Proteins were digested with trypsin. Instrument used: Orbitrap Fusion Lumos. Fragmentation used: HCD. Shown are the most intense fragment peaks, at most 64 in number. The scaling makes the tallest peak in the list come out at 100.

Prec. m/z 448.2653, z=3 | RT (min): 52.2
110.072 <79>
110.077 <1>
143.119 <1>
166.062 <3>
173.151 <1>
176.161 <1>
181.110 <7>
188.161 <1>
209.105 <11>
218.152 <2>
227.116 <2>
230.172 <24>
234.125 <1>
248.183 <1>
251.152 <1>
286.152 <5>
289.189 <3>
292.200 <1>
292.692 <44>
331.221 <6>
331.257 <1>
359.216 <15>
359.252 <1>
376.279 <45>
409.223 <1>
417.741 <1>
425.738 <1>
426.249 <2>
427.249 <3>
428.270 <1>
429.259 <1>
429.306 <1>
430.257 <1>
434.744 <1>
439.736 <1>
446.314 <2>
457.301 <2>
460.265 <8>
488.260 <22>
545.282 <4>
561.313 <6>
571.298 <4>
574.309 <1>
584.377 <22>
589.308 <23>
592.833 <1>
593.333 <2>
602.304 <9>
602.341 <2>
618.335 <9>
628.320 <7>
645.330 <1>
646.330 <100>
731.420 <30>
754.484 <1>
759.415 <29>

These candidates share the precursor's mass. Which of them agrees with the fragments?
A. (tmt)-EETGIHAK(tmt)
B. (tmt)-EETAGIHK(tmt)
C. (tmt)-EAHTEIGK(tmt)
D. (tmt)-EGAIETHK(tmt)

Choose A, (tmt)-EETGIHAK(tmt). Matched b and y ions: 10 for A, 6 for B, 3 for C and 2 for D.

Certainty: 0.99
Peak labels: [(376.279, "y1"), (584.377, "y3"), (292.692, "y3 2+"), (754.484, "y5"), (428.270, "y6 2+"), (359.216, "b1"), (488.260, "b2"), (589.308, "b3"), (646.330, "b4"), (759.415, "b5"), (359.252, "y1-NH3"), (429.306, "y2-H2O"), (571.298, "b3-H2O"), (628.320, "b4-H2O"), (439.736, "b6-H2O 2+"), (331.221, "a1"), (460.265, "a2"), (561.313, "a3"), (618.335, "a4"), (731.420, "a5"), (181.110, "internal HA-CO"), (209.105, "internal HA"), (251.152, "internal IH"), (409.223, "internal TGIH"), (110.072, "immonium H"), (230.172, "intact tag")]